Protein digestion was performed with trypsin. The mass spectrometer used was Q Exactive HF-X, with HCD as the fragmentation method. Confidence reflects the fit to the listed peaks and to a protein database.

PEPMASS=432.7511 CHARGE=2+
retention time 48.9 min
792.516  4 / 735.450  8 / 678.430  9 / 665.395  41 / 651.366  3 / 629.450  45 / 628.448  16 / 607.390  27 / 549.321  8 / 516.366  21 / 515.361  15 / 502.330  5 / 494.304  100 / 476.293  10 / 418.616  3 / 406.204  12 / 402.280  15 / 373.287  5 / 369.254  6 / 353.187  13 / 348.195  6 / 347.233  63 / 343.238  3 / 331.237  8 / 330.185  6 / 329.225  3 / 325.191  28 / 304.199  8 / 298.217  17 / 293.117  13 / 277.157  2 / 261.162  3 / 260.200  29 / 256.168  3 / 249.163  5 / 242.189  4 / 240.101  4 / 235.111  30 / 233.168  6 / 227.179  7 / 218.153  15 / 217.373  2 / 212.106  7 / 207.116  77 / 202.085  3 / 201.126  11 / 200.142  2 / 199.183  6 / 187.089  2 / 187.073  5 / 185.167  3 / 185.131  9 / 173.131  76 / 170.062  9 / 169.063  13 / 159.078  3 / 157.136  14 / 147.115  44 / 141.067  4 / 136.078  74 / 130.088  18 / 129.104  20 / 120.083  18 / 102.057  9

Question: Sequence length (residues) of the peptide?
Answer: Its length is 8 residues.

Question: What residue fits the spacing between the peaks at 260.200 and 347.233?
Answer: A gap of 87.033 fits serine (S), residue mass 87.032.

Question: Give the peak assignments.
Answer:
102.057: a1
120.083: F immonium
129.104: y1-H2O
130.088: y1-NH3
147.115: y1
159.078: a2
169.063: b2-H2O
187.073: b2
240.101: b3-H2O
242.189: y2-H2O
260.200: y2
304.199: y5^2
329.225: y3-H2O
330.185: internal-LFS-H2O
347.233: y3
348.195: internal-LFS
353.187: b4-H2O
476.293: y4-H2O
494.304: y4
607.390: y5
678.430: y6
735.450: y7

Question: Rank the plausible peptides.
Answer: EGALFSLK, 0.99

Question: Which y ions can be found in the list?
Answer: y1, y2, y3, y4, y5, y6 and y7.